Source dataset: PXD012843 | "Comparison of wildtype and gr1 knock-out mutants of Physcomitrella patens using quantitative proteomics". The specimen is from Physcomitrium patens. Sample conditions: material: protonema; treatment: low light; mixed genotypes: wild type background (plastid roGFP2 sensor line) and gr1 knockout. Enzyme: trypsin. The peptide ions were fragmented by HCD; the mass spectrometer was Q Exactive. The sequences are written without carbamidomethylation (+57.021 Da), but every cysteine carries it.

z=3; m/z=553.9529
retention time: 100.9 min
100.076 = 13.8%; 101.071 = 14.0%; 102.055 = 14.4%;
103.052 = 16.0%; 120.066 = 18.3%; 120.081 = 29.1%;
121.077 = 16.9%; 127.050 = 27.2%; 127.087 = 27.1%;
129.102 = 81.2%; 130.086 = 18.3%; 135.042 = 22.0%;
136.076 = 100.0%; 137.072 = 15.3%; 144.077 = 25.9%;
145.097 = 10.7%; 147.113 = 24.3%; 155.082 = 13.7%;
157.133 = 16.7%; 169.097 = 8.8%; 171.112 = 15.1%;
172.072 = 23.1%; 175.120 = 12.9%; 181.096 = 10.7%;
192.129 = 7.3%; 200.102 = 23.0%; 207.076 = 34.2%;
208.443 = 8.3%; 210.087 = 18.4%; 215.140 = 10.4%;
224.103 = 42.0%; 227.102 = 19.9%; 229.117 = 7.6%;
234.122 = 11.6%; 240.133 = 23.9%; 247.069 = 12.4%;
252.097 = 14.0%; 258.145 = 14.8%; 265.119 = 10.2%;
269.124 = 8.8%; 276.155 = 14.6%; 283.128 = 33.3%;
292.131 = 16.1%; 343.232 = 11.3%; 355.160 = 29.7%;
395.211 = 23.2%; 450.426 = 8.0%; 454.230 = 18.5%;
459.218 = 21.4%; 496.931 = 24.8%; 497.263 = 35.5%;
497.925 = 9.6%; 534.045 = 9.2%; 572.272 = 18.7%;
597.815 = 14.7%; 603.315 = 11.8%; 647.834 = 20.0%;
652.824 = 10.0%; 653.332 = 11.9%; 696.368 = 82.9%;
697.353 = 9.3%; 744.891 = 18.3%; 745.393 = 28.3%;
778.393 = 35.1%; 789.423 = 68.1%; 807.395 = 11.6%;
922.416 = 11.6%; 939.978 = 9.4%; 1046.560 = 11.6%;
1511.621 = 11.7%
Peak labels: 696.37 [y12²⁺], 129.10 [y1-H2O], 789.42 [y7], 497.26 [y13³⁺ iso1], 120.08 [imm(F)], 745.39 [y13²⁺ iso1], 144.08 [a2], 496.93 [y13³⁺], 147.11 [y1], 395.21 [y7²⁺], 172.07 [b2], 647.83 [y11²⁺], 572.27 [internal PPTFE], 130.09 [y1-NH3], 744.89 [y13²⁺], 258.15 [y2-H2O], 276.16 [y2], 102.06 [imm(E)], 252.10 [b3-NH3], 603.32 [y5-H2O], 1046.56 [y9], 269.12 [b3]
Putative IDs:
  NGPPTFEKPAMTIEK 99%
Modifications: none
Formula: C74H118N18O23S
Monoisotopic mass: 1658.8338 Da
Error: +1.9 ppm
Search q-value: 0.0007
Protein match: Ribulose bisphosphate carboxylase/oxygenase activase, chloroplastic (LOC112286590, A9TBP0)
Protein positions: 378-392
Protein's organism: Physcomitrium patens
Measured neutral mass: 1658.837 Da